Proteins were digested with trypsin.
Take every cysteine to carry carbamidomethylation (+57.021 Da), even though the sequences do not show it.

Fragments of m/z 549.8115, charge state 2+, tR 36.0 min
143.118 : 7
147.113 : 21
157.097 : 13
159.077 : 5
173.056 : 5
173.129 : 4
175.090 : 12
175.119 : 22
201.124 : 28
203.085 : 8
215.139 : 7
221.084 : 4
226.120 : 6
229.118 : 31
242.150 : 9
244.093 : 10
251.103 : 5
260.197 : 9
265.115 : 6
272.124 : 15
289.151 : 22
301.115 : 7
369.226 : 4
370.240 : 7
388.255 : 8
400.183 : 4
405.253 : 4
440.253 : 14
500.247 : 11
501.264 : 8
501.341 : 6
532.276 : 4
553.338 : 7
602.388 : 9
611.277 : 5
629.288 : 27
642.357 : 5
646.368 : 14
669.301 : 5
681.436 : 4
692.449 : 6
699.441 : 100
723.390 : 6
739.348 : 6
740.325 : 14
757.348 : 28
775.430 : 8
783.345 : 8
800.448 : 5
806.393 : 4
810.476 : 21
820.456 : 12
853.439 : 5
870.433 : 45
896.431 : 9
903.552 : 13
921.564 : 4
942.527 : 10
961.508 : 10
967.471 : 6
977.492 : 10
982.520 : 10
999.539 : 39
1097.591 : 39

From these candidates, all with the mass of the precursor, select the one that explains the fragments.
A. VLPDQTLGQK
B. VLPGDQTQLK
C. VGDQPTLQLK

Chosen: C (VGDQPTLQLK). Matches among the b and y ions: 2 for A, 4 for B and 11 for C.

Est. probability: 99%
Fragment annotation: 147.11 y1, 260.20 y2, 388.26 y3, 501.34 y4, 602.39 y5, 699.44 y6, 942.53 y8, 999.54 y9, 157.10 b2, 272.12 b3, 400.18 b4, 681.44 y6-H2O, 810.48 y7-NH3, 982.52 y9-NH3, 301.12 int GDQ, 440.25 int QPTL, 553.34 int PTLQL
Probable second peptide in the scan: MALNMNNYK [z=2] - 203.09 b2, 669.30 y5, 783.35 y6, 896.43 y7, 967.47 y8